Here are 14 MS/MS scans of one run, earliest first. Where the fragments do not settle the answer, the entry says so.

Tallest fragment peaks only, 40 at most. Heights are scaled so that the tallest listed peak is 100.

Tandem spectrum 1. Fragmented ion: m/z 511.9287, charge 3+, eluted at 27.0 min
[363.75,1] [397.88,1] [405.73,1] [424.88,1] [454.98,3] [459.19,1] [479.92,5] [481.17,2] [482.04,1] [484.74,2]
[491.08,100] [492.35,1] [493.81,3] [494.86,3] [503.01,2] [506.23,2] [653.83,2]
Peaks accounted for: nothing assigned
Ranked matches: no reliable match
Measured neutral mass: 1532.764 Da

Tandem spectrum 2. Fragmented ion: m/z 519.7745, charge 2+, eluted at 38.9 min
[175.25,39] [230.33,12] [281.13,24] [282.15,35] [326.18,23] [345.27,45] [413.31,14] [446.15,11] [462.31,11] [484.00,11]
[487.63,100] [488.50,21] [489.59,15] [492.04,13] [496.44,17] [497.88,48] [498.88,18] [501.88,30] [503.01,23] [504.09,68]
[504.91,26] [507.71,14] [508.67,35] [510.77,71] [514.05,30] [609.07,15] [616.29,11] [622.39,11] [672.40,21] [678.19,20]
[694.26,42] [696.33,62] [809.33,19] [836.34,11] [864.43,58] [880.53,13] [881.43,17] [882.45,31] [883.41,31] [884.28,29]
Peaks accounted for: 175.25 y1 +R, 694.26 y6, 345.27 b1 +[TMT6plex]-D, 446.15 b2 +T, 609.07 b3 +Y, 696.33 b4 +S, 864.43 b6 +PA, 326.18 y3-17, 413.31 y4-17, 678.19 b4-18, 510.77 precursor-18^2
Ranked matches:
- [TMT6plex]-DTYSPAR - 0.70
Measured neutral mass: 1037.534 Da

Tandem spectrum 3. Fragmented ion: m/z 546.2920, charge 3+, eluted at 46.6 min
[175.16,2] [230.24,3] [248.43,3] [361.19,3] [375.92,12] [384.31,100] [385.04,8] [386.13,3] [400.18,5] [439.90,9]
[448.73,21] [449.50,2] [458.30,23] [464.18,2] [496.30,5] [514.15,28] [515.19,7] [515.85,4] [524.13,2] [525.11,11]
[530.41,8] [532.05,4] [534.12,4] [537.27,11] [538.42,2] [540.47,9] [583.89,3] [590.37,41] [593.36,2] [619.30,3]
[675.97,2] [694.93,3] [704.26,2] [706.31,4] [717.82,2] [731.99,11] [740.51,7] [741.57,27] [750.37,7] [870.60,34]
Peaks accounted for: 175.16 y1 +R, 400.18 y3 +PQ, 384.31 y7^2, 448.73 y8^2 +E, 590.37 y11^2 +GPE, 458.30 b2 +[TMT6plex]-LD, 741.57 b5 +GPE, 870.60 b6 +E, 619.30 b10^2, 731.99 b12^2 +PQ, 375.92 y7-17^2, 439.90 y8-18^2, 540.47 precursor-18^3
Ranked matches:
- [TMT6plex]-LDGPEEPGGRPQR - 0.95
Molecular formula: C66[13C]4H114N21[15N]O23
Error: +0.6 ppm
Source protein: Uncharacterized protein (PAPYR_6828, A0ABQ8UJQ8)
Species: Paratrimastix pyriformis
Measured neutral mass: 1635.854 Da
Order taken from the database: L1-D2, G3-E5, P7-R10, P11-Q12

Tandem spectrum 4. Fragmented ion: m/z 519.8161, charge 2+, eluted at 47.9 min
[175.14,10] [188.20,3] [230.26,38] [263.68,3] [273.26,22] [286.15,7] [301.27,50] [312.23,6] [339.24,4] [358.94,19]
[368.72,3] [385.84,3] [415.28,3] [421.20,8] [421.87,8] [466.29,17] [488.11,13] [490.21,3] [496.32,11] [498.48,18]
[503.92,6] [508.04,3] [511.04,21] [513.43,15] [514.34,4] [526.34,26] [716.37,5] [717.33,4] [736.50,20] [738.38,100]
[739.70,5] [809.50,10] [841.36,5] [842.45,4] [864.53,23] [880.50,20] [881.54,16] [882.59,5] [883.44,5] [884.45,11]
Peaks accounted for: 175.14 y1 +R, 738.38 y6, 301.27 b1 +[TMT6plex]-A, 736.50 b5, 864.53 b6 +Q, 286.15 y2-17, 526.34 y4-18, 273.26 a1, 511.04 precursor-18^2
Ranked matches:
- [TMT6plex]-APPQIQR - 0.25
- [TMT6plex]-APQPIQR - 0.15
Measured neutral mass: 1037.618 Da

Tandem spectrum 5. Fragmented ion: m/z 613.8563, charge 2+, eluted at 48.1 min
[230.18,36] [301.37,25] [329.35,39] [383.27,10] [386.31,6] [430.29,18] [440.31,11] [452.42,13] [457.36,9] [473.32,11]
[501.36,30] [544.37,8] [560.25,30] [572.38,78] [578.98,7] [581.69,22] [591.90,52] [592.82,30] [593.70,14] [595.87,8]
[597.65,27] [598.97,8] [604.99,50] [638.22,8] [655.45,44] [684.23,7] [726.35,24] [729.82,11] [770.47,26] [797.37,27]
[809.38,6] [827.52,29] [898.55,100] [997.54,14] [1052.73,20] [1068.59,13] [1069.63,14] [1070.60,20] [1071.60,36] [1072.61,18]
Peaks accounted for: 457.36 y4, 655.45 y6 +PT, 726.35 y7 +A, 797.37 y8 +A, 898.55 y9 +T, 329.35 b1 +[TMT6plex]-V, 430.29 b2 +T, 501.36 b3 +A, 572.38 b4 +A, 770.47 b6 +PT, 827.52 b7 +G, 1052.73 b9 +PQ, 383.27 y3-17, 440.31 y4-17, 638.22 y6-17, 809.38 b7-18, 301.37 a1, 473.32 a3, 544.37 a4, 604.99 precursor-18^2
Ranked matches:
- [TMT6plex]-VTAAPTGPQR - 0.99
Molecular formula: C50[13C]4H92N15[15N]O16
Error: -0.1 ppm
Source protein: Box H/ACA snoRNP assembly protein Shq1 (PAPYR_10360, A0ABQ8U8T7)
Species: Paratrimastix pyriformis
Measured neutral mass: 1225.698 Da
Order taken from the database: P5-T6, P8-Q9

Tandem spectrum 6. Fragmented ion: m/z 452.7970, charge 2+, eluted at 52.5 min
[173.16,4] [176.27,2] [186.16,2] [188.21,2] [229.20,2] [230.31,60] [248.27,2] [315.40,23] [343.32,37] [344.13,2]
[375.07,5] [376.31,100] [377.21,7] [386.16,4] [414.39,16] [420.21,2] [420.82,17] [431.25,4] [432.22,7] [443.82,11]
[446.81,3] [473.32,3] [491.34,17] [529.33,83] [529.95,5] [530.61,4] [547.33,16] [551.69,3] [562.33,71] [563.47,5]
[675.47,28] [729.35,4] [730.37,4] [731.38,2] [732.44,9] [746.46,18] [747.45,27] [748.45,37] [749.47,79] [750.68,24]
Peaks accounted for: nothing assigned
Ranked matches: no confident match
Measured neutral mass: 903.579 Da

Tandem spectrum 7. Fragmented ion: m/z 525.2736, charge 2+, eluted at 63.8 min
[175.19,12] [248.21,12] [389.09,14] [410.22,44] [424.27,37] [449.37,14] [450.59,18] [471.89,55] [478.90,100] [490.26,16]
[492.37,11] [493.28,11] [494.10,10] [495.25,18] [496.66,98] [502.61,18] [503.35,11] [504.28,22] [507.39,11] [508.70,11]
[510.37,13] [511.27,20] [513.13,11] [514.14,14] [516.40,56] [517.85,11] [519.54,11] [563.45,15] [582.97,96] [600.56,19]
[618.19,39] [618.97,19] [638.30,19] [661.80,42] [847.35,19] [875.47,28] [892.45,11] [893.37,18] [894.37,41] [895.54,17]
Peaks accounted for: nothing assigned
Ranked matches: unassigned
Measured neutral mass: 1048.533 Da

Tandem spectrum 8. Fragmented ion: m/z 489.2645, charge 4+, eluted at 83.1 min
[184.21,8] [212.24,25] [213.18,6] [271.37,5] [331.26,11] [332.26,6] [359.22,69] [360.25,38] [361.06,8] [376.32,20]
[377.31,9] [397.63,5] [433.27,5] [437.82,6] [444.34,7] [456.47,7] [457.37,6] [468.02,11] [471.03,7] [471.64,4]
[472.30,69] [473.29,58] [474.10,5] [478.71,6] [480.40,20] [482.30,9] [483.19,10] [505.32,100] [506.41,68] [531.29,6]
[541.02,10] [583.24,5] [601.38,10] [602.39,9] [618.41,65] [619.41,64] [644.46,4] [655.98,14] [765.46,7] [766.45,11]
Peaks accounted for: 331.26 y2 +RR, 271.37 y4^2 +PL, 472.30 y7^2 +LC[Carbamidomethyl]E, 541.02 y8^2 +H, 655.98 y10^2 +TE, 531.29 b3 +[TMT6plex]-VDS, 644.46 b4 +I
Ranked matches:
- [TMT6plex]-VDSITEHLC[Carbamidomethyl]EPLRR - 0.50
Measured neutral mass: 1953.029 Da

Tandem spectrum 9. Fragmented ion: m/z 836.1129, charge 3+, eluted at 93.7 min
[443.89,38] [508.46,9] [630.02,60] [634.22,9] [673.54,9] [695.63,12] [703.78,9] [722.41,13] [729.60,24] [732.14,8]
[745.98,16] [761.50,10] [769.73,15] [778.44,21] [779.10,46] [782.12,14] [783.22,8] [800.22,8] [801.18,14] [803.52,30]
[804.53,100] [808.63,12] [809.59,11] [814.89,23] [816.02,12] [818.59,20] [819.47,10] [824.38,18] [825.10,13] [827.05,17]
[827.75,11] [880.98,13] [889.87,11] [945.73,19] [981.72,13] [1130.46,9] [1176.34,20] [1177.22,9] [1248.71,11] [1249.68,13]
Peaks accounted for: 729.60 y6, 1248.71 y11, 722.41 y17^3, 443.89 b4^2, 508.46 b5^2 +E, 630.02 b7^2 +QD, 695.63 b8^2 +M, 745.98 b9^2 +T, 825.10 b11^2 +AS, 889.87 b12^2 +E, 981.72 b14^2 +LA, 673.54 y12-18^2, 945.73 y8 or b13^2
Ranked matches:
- [TMT6plex]-LAK[TMT6plex]DEQDMTASELAIQER - 0.85
Molecular formula: C100[13C]8H182N26[15N]2O37S
Error: +0.7 ppm
Source protein: Cwf19l2 protein (PAPYR_6563, A0ABQ8UF21)
Species: Paratrimastix pyriformis
Measured neutral mass: 2505.317 Da
Order taken from the database: A2-D4, Q6-D7, A10-S11, L13-A14, I15-R18

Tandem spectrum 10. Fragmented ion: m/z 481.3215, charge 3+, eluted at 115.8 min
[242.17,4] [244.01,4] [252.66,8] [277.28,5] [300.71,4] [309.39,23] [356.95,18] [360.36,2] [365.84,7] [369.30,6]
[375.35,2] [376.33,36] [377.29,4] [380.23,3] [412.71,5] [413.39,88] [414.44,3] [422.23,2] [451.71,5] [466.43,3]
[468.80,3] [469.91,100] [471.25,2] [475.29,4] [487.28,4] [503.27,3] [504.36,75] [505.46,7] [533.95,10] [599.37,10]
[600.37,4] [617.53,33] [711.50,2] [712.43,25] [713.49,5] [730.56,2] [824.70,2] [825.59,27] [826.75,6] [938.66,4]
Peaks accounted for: 376.33 y1 +K[TMT6plex], 504.36 y2 +Q, 252.66 y2^2, 617.53 y3 +L, 309.39 y3^2, 825.59 b6, 413.39 b6^2, 938.66 b7 +L, 469.91 b7^2, 533.95 b8^2 +Q, 599.37 y3-18, 377.29 y1+i, 505.46 y2+i, 600.37 y3-18+i, 826.75 b6+i
Ranked matches:
- [TMT6plex]-VVLNVALQK[TMT6plex] - 0.80
Measured neutral mass: 1440.943 Da

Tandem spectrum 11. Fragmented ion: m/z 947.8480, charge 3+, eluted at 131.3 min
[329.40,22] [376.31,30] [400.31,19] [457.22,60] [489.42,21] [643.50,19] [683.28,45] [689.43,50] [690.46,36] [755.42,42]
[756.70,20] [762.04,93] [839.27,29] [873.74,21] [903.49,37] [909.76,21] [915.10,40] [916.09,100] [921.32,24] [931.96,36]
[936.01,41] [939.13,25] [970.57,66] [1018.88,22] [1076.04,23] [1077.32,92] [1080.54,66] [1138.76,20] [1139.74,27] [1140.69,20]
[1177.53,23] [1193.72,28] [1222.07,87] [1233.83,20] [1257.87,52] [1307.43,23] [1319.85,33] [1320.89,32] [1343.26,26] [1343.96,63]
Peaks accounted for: 376.31 y1 +K[TMT6plex], 489.42 y2 +L, 689.43 y4 +AE, 903.49 y6 +VD, 762.04 y9^2 +K[TMT6plex]FD, 1080.54 y14^2, 1222.07 y17^2 +PAD, 400.31 b2 +[TMT6plex]-VA, 683.28 b5 +PAD, 839.27 b11^2, 1077.32 b15^2, 1177.53 b17^2 +AE, 1233.83 b18^2 +L
Ranked matches:
- [TMT6plex]-VAPADYATWDK[TMT6plex]FDVDAELK[TMT6plex] - 0.98
Molecular formula: C123[13C]12H204N25[15N]3O38
Error: +0.6 ppm
Source protein: RNA polymerase II-associated protein 3 (PAPYR_7900, A0ABQ8UDA9)
Species: Paratrimastix pyriformis
Measured neutral mass: 2840.522 Da
Order taken from the database: V1-A2, P3-D5, Y6-D10, F12-D13, V14-D15, A16-E17

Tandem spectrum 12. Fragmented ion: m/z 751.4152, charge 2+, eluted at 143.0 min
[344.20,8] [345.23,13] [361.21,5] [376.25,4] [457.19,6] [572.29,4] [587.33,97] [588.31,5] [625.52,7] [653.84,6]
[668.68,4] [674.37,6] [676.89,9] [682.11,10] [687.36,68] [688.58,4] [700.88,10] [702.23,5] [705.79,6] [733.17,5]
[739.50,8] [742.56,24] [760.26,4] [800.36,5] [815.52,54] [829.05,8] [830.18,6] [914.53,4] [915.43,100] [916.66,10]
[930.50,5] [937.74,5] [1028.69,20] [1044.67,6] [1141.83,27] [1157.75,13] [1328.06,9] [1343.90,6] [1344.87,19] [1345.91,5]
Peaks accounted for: 361.21 y2 +WR, 587.33 y4 +LL, 1157.75 y10, 345.23 b1 +[TMT6plex]-D, 915.43 b7, 1028.69 b8 +L, 1141.83 b9 +L, 1328.06 b10 +W, 344.20 y2-17, 742.56 precursor-18^2, 588.31 y4+i
Ranked matches:
- [TMT6plex]-DAVLGDDLLWR - 0.85
Molecular formula: C65[13C]4H109N16[15N]O20
Error: +1.3 ppm
Source protein: F-box domain-containing protein (PAPYR_1809, A0ABQ8UY73)
Species: Paratrimastix pyriformis
Measured neutral mass: 1500.816 Da
Order taken from the database: A2-D7

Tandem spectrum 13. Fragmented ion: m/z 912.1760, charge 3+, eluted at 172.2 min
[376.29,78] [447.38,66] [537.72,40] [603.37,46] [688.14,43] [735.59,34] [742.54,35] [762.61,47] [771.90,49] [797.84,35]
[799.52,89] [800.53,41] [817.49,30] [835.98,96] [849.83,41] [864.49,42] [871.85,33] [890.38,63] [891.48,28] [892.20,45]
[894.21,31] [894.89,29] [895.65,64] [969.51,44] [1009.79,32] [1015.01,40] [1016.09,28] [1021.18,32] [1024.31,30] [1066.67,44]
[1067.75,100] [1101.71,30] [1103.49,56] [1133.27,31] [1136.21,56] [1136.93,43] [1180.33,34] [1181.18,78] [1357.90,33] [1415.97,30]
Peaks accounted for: nothing assigned
Ranked matches: no confident match
Measured neutral mass: 2733.506 Da

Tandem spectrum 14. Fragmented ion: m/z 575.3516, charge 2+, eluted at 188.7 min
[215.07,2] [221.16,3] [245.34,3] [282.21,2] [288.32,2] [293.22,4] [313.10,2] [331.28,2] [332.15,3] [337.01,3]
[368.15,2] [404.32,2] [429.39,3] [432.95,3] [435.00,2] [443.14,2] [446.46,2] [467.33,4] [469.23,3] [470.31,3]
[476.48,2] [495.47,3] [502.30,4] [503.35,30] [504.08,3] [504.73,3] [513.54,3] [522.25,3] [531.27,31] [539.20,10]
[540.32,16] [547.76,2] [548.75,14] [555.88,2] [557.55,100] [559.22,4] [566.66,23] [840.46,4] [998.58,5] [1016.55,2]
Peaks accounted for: nothing assigned
Ranked matches: no peptide assigned
Measured neutral mass: 1148.689 Da

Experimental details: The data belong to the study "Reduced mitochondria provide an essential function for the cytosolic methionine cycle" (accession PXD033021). Taxon: Paratrimastix pyriformis. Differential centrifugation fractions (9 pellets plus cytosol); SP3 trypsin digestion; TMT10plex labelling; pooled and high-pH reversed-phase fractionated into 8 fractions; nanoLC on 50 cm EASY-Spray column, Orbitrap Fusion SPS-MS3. Sample details: material: cells; tmt channels: differential centrifugation subcellular fractions (LOPIT). Proteins were subjected to digestion with trypsin. The mass spectrometer used was Orbitrap Fusion, with CID as the fragmentation method. Fragment m/z values are accurate only to about 0.5.